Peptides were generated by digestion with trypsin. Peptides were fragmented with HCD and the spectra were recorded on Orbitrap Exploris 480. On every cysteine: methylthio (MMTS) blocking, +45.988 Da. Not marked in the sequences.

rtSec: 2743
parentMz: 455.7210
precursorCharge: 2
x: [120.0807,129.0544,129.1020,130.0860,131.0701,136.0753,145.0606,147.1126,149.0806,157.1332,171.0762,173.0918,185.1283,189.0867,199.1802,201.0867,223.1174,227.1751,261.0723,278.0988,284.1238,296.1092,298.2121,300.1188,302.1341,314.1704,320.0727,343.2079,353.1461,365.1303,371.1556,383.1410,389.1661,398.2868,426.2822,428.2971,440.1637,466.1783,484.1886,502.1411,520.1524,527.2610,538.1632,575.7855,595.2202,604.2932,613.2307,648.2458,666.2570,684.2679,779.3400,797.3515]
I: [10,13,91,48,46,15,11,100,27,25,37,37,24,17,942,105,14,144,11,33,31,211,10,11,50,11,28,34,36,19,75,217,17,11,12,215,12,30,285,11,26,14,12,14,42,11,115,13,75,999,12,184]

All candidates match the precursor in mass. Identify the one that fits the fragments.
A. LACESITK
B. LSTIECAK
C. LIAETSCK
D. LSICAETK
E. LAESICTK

C, which is LIAETSCK. The b and y ions that match come to 3 for A, 2 for B, 9 for C, 2 for D and 4 for E.

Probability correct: 99%
Annotation: 129.10 y1-H2O | 130.09 y1-NH3 | 147.11 y1 | 157.13 internal IA-CO | 171.08 internal TS-H2O | 173.09 internal AE-CO | 185.13 internal IA | 189.09 internal TS | 199.18 a2 | 201.09 internal AE | 227.18 b2 | 278.10 y2-H2O | 284.12 internal AET-H2O | 296.11 y2 | 298.21 b3 | 302.13 internal AET | 314.17 internal IAE | 365.13 y3-H2O | 383.14 y3 | 389.17 internal AETS | 466.18 y4-H2O | 484.19 y4 | 595.22 y5-H2O | 613.23 y5 | 666.26 y6-H2O | 684.27 y6 | 779.34 y7-H2O | 797.35 y7